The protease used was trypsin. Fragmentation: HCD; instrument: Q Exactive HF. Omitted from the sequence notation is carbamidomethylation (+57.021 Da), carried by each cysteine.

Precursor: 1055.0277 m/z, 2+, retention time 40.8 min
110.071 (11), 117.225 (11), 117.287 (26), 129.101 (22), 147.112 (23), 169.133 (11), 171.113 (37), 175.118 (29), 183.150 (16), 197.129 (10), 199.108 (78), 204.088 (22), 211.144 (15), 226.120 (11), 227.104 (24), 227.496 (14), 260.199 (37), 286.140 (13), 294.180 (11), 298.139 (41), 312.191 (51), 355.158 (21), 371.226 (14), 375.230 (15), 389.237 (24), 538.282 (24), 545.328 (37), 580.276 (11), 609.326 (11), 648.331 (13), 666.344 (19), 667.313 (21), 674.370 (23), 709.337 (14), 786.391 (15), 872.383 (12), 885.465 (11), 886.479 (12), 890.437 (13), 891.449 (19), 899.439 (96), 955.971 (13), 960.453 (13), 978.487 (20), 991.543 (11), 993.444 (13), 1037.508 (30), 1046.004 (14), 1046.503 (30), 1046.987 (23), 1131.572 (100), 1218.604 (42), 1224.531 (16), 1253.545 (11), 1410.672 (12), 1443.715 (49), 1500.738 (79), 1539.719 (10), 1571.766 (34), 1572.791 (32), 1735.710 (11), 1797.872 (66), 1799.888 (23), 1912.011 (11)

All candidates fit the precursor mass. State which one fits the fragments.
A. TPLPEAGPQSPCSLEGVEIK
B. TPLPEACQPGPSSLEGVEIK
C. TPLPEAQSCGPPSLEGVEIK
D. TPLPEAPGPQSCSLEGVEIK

A fits best.

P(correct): 99%
Peak assignments: 129.101 (y1-H2O), 147.112 (y1), 171.113 (a2), 183.150 (int(PL-CO)), 199.108 (b2), 211.144 (int(PL)), 226.120 (int(PQ)), 227.104 (int(PE)), 260.199 (y2), 286.140 (int(EGV)), 294.180 (b3-H2O), 298.139 (int(PEA)), 312.191 (b3), 355.158 (int(PEAG)), 371.226 (y3-H2O), 389.237 (y3), 538.282 (b5), 545.328 (y5), 580.276 (int(PEAGPQ)), 609.326 (b6), 648.331 (b7-H2O), 666.344 (b7), 674.370 (y6), 786.391 (y15++), 890.437 (y17-H2O++), 891.449 (b9), 899.439 (y17++), 955.971 (y18++), 978.487 (b10), 1046.503 (parent-NH3++), 1131.572 (y10), 1218.604 (y11), 1443.715 (y13), 1500.738 (y14), 1571.766 (y15), 1797.872 (y17)